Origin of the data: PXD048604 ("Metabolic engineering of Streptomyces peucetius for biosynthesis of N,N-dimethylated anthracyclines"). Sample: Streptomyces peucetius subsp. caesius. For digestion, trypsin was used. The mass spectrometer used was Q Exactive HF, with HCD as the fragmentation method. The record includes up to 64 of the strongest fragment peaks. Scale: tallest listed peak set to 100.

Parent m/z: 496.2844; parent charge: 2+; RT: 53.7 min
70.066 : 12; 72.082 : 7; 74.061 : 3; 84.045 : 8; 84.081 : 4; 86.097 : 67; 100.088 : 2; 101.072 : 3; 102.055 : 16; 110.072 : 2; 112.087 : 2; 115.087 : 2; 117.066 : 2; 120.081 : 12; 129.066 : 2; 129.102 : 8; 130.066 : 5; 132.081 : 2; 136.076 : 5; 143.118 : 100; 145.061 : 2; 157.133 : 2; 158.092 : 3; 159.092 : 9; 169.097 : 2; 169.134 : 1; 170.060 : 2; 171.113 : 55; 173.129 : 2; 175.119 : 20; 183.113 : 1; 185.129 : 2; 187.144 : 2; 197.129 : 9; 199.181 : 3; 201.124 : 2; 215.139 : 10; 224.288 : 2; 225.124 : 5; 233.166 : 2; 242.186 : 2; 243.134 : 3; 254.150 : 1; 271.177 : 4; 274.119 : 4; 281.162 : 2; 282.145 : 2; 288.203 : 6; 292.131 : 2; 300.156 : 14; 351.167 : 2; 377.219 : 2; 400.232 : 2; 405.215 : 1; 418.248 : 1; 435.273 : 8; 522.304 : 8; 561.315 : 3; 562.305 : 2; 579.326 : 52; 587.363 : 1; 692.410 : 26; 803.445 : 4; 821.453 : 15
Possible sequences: {"GLELGSFIR": 0.99}
Mods: none
Molecular formula: C45H74N12O13
Calculated mass: 990.5498 Da
Share of listed intensity explained: 80%
Cleavages seen: 7 of 8
Protein's organism: Streptomyces peucetius
Observed mass: 990.554 Da
Labelled peaks:
m/z 84.045: imm E-H2O
m/z 86.097: imm L/I
m/z 102.055: imm E
m/z 112.087: imm R-NH3
m/z 117.066: int GS-CO
m/z 120.081: imm F
m/z 143.118: a2+
m/z 145.061: int GS
m/z 158.092: y1-NH3+
m/z 171.113: b2+
m/z 175.119: y1+
m/z 215.139: int LE-CO
m/z 225.124: int LE-H2O
m/z 243.134: int LE
m/z 271.177: y2-NH3+
m/z 274.119: int GSF-H2O
m/z 281.162: y5-H2O++
m/z 282.145: b3-H2O+
m/z 288.203: y2+
m/z 292.131: int GSF
m/z 300.156: b3+
m/z 405.215: int LGSF
m/z 418.248: y3-NH3+
m/z 435.273: y3+
m/z 522.304: y4+
m/z 561.315: y5-H2O+
m/z 579.326: y5+
m/z 692.410: y6+
m/z 803.445: y7-H2O+
m/z 821.453: y7+